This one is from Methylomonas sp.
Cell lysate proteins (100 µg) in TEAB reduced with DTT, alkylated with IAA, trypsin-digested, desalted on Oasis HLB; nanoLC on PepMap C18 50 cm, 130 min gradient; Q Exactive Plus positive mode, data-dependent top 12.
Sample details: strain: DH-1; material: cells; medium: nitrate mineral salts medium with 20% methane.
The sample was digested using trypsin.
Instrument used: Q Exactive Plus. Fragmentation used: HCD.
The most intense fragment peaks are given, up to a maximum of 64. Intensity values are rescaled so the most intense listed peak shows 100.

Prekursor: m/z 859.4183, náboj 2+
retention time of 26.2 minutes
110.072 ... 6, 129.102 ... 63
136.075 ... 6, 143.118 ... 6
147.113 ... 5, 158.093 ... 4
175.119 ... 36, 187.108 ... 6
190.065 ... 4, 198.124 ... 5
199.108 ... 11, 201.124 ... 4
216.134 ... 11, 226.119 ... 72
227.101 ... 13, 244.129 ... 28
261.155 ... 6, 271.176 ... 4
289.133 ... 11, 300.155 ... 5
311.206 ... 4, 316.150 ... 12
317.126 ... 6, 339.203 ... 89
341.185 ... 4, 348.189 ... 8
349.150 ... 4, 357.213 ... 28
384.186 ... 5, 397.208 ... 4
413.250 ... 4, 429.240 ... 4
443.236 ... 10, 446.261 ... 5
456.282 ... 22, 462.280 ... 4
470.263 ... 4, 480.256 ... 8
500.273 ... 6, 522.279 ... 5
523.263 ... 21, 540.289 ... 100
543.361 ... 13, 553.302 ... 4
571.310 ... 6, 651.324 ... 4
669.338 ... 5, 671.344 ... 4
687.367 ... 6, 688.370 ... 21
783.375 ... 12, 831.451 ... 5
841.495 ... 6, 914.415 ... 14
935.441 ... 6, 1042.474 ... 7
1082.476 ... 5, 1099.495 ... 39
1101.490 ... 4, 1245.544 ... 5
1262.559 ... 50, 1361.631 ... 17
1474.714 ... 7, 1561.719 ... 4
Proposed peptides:
1. (+57.02)-VSLVYGQMNEPPGNR - likely, 70%
Annotation: a1 = 129.102, immonium Y = 136.075, y1-17 = 158.093, y1 = 175.119, int(EP-28) = 199.108, int(SL) = 201.124, a2 = 216.134, b2-18 = 226.119, int(EP) = 227.101, b2 = 244.129, int(GQM) = 317.126, b3-18 = 339.203, int(YGQ) = 349.150, b3 = 357.213, y4 = 443.236, b4 = 456.282, y5-17 = 523.263, y5 = 540.289, y6-18 = 651.324, y6 = 669.338, y7 = 783.375, y8 = 914.415, y9 = 1042.474, y10-17 = 1082.476, y10 = 1099.495, y11 = 1262.559, y12 = 1361.631, y13 = 1474.714